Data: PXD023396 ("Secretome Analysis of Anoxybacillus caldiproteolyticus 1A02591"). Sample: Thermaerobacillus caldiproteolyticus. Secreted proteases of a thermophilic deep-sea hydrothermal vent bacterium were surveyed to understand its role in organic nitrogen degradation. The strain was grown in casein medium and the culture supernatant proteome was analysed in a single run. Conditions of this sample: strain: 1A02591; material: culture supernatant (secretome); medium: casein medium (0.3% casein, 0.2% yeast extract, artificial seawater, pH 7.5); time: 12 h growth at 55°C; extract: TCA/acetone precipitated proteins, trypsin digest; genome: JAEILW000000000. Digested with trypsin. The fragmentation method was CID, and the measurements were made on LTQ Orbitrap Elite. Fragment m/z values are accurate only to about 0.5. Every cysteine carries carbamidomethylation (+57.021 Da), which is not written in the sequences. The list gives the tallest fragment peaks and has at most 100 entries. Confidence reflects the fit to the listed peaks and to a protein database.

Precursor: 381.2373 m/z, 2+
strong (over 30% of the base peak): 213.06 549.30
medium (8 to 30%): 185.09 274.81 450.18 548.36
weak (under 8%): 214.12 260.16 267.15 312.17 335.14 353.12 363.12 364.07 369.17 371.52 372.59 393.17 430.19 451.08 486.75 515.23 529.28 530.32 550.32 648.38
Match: IVVGFAR
Match confidence: 98%
Also possible: none
Modifications: none
Elemental formula: C36H60N10O8
Precursor mass error: +0.6 ppm
Backbone bonds with an ion: 4 of 6
Precursor neutral mass: 760.460 Da
Specificity: one end was not made by the enzyme
Stretches of unproven order: F5-R7
Fragment annotation:
* 185.09 = a2
* 213.06 = b2
* 312.17 = b3
* 369.17 = b4
* 393.17 = y3
* 450.18 = y4
* 451.08 = y4 iso1
* 549.30 = y5
* 550.32 = y5 iso1
* 648.38 = y6